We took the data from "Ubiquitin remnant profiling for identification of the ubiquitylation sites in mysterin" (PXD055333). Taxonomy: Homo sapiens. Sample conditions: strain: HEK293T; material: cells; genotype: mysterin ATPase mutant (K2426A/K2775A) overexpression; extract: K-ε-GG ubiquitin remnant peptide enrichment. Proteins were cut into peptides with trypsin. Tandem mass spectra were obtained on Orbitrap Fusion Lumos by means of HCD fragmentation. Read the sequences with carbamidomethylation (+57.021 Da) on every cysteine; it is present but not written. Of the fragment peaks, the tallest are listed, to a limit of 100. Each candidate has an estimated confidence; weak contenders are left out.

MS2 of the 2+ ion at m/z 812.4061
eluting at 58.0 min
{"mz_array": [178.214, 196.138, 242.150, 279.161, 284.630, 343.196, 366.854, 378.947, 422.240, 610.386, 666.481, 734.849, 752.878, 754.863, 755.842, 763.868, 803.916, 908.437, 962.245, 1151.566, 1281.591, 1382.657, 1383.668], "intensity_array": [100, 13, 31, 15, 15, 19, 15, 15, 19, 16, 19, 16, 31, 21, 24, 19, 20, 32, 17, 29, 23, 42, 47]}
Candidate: LQTMK(gg)EELDFQK, 0.90
Modifications: a diglycine remnant of ubiquitin on K5 | Theoretical neutral mass: 1622.7974 Da | Explained intensity: 32% | Bond coverage: 4 of 11 | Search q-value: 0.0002 | Protein's organism: Homo sapiens | Measured neutral mass: 1622.798 Da | Order taken from the database: L1-Q2, M4-K5, E6-D9, F10-K12
Interpreted peaks:
ion	m/z
b2	242.150
b3	343.196
y3	422.240
y7	908.437
y10	1382.657
y10+i	1383.668